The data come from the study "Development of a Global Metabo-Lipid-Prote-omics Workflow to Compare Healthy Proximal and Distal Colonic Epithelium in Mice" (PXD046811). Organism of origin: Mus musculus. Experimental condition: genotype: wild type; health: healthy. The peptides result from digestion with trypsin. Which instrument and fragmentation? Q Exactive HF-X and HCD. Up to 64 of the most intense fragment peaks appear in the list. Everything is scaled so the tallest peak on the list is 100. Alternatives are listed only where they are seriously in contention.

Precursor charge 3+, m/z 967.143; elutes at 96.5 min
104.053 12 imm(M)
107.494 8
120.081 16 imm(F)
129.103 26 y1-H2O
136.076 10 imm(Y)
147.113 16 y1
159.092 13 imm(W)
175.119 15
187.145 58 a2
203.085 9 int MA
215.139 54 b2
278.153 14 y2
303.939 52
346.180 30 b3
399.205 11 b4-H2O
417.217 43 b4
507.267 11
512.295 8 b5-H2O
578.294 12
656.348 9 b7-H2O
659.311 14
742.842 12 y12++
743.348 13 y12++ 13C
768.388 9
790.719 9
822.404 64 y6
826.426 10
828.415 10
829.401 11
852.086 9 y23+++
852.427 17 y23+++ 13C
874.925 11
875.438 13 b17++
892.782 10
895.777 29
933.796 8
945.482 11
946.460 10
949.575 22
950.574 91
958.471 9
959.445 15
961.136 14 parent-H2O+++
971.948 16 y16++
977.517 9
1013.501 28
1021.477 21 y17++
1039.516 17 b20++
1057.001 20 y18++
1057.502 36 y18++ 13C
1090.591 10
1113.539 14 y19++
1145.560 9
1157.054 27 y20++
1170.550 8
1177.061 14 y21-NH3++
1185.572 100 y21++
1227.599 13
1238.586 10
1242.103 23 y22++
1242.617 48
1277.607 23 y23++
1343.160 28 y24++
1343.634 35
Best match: TLMALGSLAVTKNDGNYRGDPNWFMK [firm]
Share of listed intensity explained: 60%
Bonds covered: 14 of 25
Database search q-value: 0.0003
Protein match: Transgelin (Tagln, P37804)
Precursor neutral mass: 2898.407 Da
Residues the ladder does not order: T1-L2, T11-D14, G15-Y17, R18-D20, P21-F24